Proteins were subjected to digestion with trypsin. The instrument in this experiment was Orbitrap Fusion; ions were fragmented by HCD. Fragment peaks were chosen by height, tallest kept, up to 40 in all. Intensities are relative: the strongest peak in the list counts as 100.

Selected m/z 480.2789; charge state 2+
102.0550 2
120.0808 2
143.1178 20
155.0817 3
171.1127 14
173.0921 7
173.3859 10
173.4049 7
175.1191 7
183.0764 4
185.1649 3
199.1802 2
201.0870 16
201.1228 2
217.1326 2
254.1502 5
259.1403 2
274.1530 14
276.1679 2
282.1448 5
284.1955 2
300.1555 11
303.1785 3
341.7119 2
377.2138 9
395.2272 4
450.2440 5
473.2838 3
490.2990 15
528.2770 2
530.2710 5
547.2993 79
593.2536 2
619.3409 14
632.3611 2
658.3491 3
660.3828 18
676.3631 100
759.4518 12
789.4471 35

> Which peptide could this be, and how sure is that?
GLIGEITTR
Confidence in the match: confident

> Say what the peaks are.
y1+ at 175.1191, y2+ at 276.1679, y3+ at 377.2138, y4+ at 490.2990, y5+ at 619.3409, y6+ at 676.3631, y7+ at 789.4471, y7++ at 395.2272, b2+ at 171.1127, b3+ at 284.1955, y2-NH3+ at 259.1403, y6-H2O+ at 658.3491, a2+ at 143.1178, IGE-H2O internal at 282.1448, IGE internal at 300.1555, imm E at 102.0550

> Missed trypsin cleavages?
There are none.

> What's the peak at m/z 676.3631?
m/z 676.3631 is due to y6+, that is, the last 6 residues (GEITTR), charge 1+.

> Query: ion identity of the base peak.
The peak at m/z 676.3631 is assigned to y6+, which represents the last 6 residues (GEITTR), charge 1+.

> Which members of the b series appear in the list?
b2 and b3.